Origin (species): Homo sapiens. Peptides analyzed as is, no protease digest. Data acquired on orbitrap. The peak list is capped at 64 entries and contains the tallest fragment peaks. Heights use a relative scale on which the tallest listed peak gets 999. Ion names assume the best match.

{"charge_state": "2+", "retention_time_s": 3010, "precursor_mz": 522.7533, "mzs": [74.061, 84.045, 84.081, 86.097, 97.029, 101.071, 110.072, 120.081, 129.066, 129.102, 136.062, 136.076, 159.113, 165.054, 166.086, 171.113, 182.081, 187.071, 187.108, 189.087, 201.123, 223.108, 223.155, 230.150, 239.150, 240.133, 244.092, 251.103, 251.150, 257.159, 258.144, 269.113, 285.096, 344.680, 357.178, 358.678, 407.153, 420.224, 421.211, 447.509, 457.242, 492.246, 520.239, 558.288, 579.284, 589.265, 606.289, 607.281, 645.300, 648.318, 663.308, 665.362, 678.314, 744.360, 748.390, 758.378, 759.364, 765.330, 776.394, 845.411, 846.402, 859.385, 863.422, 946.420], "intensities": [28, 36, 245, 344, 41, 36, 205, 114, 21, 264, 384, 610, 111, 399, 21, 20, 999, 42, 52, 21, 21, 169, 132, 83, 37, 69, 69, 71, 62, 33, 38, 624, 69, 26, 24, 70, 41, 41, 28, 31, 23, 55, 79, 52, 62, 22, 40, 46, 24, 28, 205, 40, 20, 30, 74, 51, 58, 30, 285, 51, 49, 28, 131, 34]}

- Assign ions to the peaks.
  [(182.081, "y1"), (269.113, "y2"), (136.076, "imm(Y)"), (86.097, "imm(L/I)"), (776.394, "b7"), (84.081, "imm(K-17)"), (663.308, "b6"), (863.422, "b8"), (251.103, "y2-18"), (240.133, "b2-17"), (244.092, "GEG internal"), (759.364, "b7-17"), (758.378, "b7-18"), (845.411, "b8-18"), (846.402, "b8-17"), (187.071, "GE internal"), (420.224, "b3"), (407.153, "YGEG internal"), (606.289, "b5"), (258.144, "GLS internal"), (239.150, "b2-18"), (84.045, "imm(E-18)"), (101.071, "imm(Q)"), (257.159, "b2"), (421.211, "y4-18"), (645.300, "b6-18"), (357.178, "GEGL internal"), (589.265, "b5-17"), (201.123, "LS internal"), (171.113, "GL internal")]

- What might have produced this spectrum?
  1. KQYGEGLSY - very strong

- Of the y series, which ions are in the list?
  y1 and y2.

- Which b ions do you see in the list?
  b2, b3, b5, b6, b7 and b8.